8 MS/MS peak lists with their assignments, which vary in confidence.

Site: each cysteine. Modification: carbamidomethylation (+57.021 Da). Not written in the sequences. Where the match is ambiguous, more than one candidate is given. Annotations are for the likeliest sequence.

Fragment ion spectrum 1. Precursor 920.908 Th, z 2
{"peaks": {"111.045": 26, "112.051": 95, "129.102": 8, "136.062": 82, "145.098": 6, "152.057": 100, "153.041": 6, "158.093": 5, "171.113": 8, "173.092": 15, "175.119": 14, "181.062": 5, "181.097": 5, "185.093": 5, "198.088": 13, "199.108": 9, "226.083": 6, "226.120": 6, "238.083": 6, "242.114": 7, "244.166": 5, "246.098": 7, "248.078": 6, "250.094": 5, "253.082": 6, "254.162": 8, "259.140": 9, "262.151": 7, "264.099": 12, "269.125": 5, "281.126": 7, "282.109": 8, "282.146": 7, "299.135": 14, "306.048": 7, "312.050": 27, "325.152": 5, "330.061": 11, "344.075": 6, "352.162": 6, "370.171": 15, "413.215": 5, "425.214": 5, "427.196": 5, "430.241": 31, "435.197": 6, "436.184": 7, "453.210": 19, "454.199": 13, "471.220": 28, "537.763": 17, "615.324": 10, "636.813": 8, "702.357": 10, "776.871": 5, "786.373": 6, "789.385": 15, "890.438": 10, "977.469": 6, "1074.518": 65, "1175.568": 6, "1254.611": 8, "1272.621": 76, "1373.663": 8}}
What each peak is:
  175.119 y1 +R
  262.151 y2 +S
  430.241 y4 +PA
  615.324 y7 +GGA
  702.357 y8 +S
  789.385 y9 +S
  890.438 y10 +T
  977.469 y11 +S
  1074.518 y12 +P
  537.763 y12(2+)
  1175.568 y13 +T
  1272.621 y14 +P
  636.813 y14(2+)
  1373.663 y15 +T
  173.092 b2 +TA
  158.093 y1-NH3
  413.215 y4-NH3
  1254.611 y14-H2O
  242.114 b3-H3PO4
  370.171 b4-H3PO4
  471.220 b5-H3PO4
  145.098 a2
  226.120 internal GAP
Candidates:
* TAS[Phospho]QTPTPSTSSGGAPASR, probability 0.85
* TASQT[Phospho]PTPSTSSGGAPASR, probability 0.10
Calculated mass: 1839.8000 Da | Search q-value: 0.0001 | Organism: Neurospora crassa | Precursor neutral mass: 1839.801 Da

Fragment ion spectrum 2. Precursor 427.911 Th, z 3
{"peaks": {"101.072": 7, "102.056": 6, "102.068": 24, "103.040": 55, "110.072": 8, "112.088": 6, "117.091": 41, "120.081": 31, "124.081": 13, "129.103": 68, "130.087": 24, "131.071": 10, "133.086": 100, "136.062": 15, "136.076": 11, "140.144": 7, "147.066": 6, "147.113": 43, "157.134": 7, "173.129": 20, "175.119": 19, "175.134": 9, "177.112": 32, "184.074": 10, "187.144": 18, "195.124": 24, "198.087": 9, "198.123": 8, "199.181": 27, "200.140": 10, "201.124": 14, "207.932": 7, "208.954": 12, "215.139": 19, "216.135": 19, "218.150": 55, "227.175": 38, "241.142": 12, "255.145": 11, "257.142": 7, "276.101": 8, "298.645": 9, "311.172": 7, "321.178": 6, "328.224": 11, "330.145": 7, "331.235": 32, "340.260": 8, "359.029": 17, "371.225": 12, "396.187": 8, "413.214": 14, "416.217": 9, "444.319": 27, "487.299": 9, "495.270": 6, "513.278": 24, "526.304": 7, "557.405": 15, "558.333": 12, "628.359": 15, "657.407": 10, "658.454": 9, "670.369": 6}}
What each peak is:
  147.113 y1 +K
  218.150 y2 +A
  331.235 y3 +L
  444.319 y4 +L
  557.405 y5 +L
  658.454 y6 +T
  216.135 b2 +SK
  129.103 y1-H2O
  130.087 y1-NH3
  200.140 y2-H2O
  201.124 y2-NH3
  198.123 b2-H2O
  413.214 b4-H3PO4
  526.304 b5-H3PO4
  328.224 internal LTL
  340.260 internal LLL
  101.072 imm(Q)
Candidates:
* SKS[Phospho]QLTLLLAK, probability 0.80
* S[Phospho]KSQLTLLLAK, probability 0.15
Organism: Neurospora crassa | Precursor neutral mass: 1280.711 Da

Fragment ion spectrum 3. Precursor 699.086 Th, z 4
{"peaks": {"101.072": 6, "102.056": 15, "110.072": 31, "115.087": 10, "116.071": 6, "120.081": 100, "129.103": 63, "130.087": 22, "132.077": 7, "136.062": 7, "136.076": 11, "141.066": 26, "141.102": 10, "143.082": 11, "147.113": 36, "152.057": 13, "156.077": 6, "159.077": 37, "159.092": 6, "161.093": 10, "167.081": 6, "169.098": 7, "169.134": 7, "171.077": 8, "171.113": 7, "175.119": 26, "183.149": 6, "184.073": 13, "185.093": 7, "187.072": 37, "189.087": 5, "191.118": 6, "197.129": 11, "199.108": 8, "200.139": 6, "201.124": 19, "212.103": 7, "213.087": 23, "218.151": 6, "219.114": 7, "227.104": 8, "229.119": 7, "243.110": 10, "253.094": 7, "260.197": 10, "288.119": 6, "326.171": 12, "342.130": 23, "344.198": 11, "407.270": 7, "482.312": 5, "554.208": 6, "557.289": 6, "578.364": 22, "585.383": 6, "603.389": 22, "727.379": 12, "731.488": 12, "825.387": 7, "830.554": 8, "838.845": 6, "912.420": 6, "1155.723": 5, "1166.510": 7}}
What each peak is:
  147.113 y1 +K
  260.197 y2 +L
  407.270 y3 +F
  603.389 y5 +PV
  731.488 y6 +K
  830.554 y7 +V
  1155.723 y10 +PDL
  578.364 y10(2+)
  187.072 b2 +GE
  288.119 b3 +T
  129.103 y1-H2O
  130.087 y1-NH3
  159.077 a2
  326.171 internal PDL
  342.130 internal PED
  344.198 internal PVF
  554.208 internal PEDPD
  102.056 imm(E)
  120.081 imm(F)
Candidates:
* GETS[Phospho]GGSNERLEPEDPDLVKPVFLK, probability 0.45
* GETSGGS[Phospho]NERLEPEDPDLVKPVFLK, probability 0.40
Organism: Neurospora crassa | Precursor neutral mass: 2792.315 Da

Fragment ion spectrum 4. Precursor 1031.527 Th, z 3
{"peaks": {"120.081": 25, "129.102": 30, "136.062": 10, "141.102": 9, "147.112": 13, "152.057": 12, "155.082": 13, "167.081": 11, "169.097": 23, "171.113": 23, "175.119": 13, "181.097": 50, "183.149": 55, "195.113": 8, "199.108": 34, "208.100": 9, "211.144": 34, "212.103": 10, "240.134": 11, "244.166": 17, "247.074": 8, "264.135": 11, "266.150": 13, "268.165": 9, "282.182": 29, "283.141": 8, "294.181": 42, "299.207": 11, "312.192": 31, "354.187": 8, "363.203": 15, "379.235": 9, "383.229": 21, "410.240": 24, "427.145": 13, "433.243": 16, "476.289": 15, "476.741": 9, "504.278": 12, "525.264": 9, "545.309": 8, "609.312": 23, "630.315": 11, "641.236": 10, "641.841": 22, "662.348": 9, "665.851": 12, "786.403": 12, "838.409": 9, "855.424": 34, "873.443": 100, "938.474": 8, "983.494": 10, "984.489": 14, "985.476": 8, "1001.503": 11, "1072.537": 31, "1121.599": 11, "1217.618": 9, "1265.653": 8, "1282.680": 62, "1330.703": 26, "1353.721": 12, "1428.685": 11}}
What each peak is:
  147.112 y1 +K
  433.243 y4 +TNA
  504.278 y5 +A
  662.348 y7 +SA
  873.443 y9 +PN
  1001.503 y10 +Q
  1072.537 y11 +A
  1282.680 y13 +PI
  641.841 y13(2+)
  1353.721 y14 +A
  630.315 b6
  786.403 b8 +GV
  1428.685 b14
  129.102 y1-H2O
  983.494 y10-H2O
  984.489 y10-NH3
  1265.653 y13-NH3
  240.134 b2-H2O
  855.424 b9-H3PO4
  476.741 b10-H3PO4(2+)
  525.264 b11-H3PO4(2+)
  1217.618 b13-H3PO4
  609.312 b13-H3PO4(2+)
  1330.703 b14-H3PO4
  665.851 b14-H3PO4(2+)
  141.102 internal PA-CO
  169.097 internal PA
  171.113 internal PT-CO
  181.097 internal PT-H2O
  183.149 internal LP-CO
  195.113 internal PP
  199.108 internal PT
  211.144 internal LP
  212.103 internal PN
  266.150 internal PPA
  282.182 internal PAL
  294.181 internal LPT-H2O
  312.192 internal LPT
  363.203 internal PPPA
  379.235 internal PPAL
  383.229 internal ALPT
  410.240 internal PIAQ
  476.289 internal PPPAL
Candidates:
* KEATEAGVS[Phospho]PPPALPTLAPIAQPNSAATNAK, probability 0.99
Calculated mass: 3091.5591 Da | Organism: Neurospora crassa | Precursor neutral mass: 3091.559 Da

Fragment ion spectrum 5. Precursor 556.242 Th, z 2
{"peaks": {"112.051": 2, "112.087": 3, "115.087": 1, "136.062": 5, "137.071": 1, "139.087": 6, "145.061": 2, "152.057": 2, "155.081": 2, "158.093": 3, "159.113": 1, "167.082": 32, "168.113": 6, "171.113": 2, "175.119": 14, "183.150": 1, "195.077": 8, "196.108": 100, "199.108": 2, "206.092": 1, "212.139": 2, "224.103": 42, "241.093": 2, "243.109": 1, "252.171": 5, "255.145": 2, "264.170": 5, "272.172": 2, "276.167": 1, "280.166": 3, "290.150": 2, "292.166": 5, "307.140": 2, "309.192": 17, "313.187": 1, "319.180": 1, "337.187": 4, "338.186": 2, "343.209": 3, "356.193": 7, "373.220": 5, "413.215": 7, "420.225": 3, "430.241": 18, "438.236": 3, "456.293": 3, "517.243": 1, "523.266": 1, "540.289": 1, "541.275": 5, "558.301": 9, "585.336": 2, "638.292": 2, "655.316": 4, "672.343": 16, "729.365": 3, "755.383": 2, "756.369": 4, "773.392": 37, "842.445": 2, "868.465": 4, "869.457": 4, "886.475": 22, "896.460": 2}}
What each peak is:
  175.119 y1 +R
  272.172 y2 +P
  343.209 y3 +A
  456.293 y4 +I
  585.336 y5 +E
  158.093 y1-NH3
  255.145 y2-NH3
  842.445 y8-H3PO4
  241.093 b3-H3PO4
  112.087 imm(R-NH3)
Candidates:
* NGS[Phospho]STEIAPR, probability 0.40
* NGSS[Phospho]TEIAPR, probability 0.40
* NGSST[Phospho]EIAPR, probability 0.10
Organism: Neurospora crassa | Precursor neutral mass: 1110.469 Da

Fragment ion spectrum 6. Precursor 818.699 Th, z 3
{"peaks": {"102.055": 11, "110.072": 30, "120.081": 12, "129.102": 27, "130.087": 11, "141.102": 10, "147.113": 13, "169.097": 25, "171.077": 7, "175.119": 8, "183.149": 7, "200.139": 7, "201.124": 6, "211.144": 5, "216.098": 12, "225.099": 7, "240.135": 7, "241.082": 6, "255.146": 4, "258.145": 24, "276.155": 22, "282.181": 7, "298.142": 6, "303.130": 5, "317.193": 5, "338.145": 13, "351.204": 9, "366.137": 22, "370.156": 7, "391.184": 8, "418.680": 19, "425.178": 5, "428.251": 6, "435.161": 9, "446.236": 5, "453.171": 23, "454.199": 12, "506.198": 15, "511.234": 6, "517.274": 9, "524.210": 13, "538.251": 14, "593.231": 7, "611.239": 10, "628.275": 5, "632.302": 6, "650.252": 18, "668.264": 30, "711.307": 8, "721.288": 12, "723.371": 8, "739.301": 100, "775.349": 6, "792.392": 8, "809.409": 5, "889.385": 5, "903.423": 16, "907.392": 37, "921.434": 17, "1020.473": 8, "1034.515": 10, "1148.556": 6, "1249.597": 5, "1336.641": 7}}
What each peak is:
  147.113 y1 +K
  276.155 y2 +E
  391.184 y3 +D
  538.251 y4 +F
  723.371 y6 +GK
  366.137 b3 +[Acetyl]-ADH
  453.171 b4 +S
  524.210 b5 +A
  611.239 b6 +S
  668.264 b7 +G
  739.301 b8 +A
  370.156 b8(2+)
  418.680 b9(2+) +P
  907.392 b10 +A
  454.199 b10(2+)
  1020.473 b11 +L
  129.102 y1-H2O
  130.087 y1-NH3
  258.145 y2-H2O
  792.392 y7-H3PO4
  921.434 y8-H3PO4
  1034.515 y9-H3PO4
  1148.556 y10-H3PO4
  1249.597 y11-H3PO4
  1336.641 y12-H3PO4
  809.409 y15-H3PO4(2+)
  435.161 b4-H2O
  506.198 b5-H2O
  593.231 b6-H2O
  650.252 b7-H2O
  721.288 b8-H2O
  889.385 b10-H2O
  338.145 a3
  425.178 a4
  711.307 a8
  141.102 internal AP-CO
  169.097 internal AP
  201.124 internal LS
  216.098 internal TN
  225.099 internal HS
  240.135 internal APA
  282.181 internal PAL
  303.130 internal STN
  102.055 imm(E)
  110.072 imm(H)
  120.081 imm(F)
Candidates:
* [Acetyl]-ADHSASGAPALSTNIES[Phospho]GKFDEK, probability 0.99
Calculated mass: 2453.0748 Da | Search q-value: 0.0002 | Organism: Neurospora crassa | Precursor neutral mass: 2453.075 Da

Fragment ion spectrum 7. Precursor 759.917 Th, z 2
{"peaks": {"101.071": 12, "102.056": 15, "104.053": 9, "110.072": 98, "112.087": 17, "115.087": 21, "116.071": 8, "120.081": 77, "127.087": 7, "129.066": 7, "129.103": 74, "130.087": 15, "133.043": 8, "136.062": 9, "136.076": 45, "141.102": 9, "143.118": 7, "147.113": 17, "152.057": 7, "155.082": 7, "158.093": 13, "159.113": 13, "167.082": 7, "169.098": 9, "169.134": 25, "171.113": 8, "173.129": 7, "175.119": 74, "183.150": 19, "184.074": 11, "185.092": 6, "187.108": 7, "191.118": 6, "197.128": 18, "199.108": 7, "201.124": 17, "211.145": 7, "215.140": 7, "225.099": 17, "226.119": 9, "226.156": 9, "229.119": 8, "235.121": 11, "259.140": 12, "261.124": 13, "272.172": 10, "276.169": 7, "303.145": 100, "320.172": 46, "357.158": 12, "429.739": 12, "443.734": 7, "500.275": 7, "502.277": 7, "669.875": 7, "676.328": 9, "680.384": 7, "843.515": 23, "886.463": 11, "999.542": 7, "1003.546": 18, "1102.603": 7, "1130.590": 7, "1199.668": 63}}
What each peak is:
  175.119 y1 +R
  276.169 y2 +T
  843.515 y7
  1003.546 y8 +C
  502.277 y8(2+)
  1102.603 y9 +V
  1199.668 y10 +P
  320.172 b2 +YR
  676.328 b5 +PVC
  886.463 b7 +PI
  443.734 b7(2+)
  999.542 b8 +I
  500.275 b8(2+)
  1130.590 b9 +M
  158.093 y1-NH3
  259.140 y2-NH3
  669.875 y11-NH3(2+)
  303.145 b2-NH3
  169.134 internal PV-CO
  183.150 internal PI-CO
  197.128 internal PV
  211.145 internal PI
  215.140 internal IT
  357.158 internal PVC
  680.384 internal PVCPII
  104.053 imm(M)
  112.087 imm(R-NH3)
  133.043 imm(C(cam))
  136.076 imm(Y)
Candidates:
* YRPVCPIIMITR, probability 0.99
Calculated mass: 1517.8211 Da | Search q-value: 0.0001 | Organism: Neurospora crassa | Precursor neutral mass: 1517.819 Da

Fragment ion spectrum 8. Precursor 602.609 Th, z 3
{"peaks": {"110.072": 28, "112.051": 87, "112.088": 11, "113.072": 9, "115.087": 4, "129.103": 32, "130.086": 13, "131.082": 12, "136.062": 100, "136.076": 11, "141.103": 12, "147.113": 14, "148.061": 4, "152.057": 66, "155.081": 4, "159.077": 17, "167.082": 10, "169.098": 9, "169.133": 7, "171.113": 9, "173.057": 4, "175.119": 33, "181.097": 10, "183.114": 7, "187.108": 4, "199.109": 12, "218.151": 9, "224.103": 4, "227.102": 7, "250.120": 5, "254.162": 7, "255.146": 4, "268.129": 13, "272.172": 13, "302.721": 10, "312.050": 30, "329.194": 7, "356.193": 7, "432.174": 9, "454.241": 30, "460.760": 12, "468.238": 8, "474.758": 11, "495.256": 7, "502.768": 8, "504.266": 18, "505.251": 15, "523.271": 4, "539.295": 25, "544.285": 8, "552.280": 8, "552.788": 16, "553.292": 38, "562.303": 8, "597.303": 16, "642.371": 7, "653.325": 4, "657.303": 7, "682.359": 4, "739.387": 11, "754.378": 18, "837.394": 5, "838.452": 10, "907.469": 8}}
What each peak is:
  147.113 y1 +K
  218.151 y2 +A
  495.256 y4 +NY
  552.280 y5 +G
  653.325 y6 +T
  754.378 y7 +T
  159.077 b2 +AS
  129.103 y1-H2O
  130.086 y1-NH3
  268.129 y5-NH3(2+)
  682.359 y13-H3PO4(2+)
  657.303 b7-H3PO4
  131.082 a2
  112.088 imm(R-NH3)
  136.076 imm(Y)
Candidates:
* ASGERSS[Phospho]PTVTTGNYAK, probability 0.65
* ASGERSSPT[Phospho]VTTGNYAK, probability 0.15
* ASGERS[Phospho]SPTVTTGNYAK, probability 0.10
Organism: Neurospora crassa | Precursor neutral mass: 1804.805 Da

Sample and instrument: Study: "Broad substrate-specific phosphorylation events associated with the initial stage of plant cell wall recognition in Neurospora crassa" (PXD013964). Origin (species): Neurospora crassa. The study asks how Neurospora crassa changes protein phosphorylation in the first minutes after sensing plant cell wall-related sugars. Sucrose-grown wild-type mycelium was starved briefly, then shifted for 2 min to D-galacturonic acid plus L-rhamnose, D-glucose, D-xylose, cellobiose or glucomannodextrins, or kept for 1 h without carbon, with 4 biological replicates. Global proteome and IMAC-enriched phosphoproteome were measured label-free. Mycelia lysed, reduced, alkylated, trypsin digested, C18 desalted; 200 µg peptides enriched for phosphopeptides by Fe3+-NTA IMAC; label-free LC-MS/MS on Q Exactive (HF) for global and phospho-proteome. The proteins had been digested by trypsin.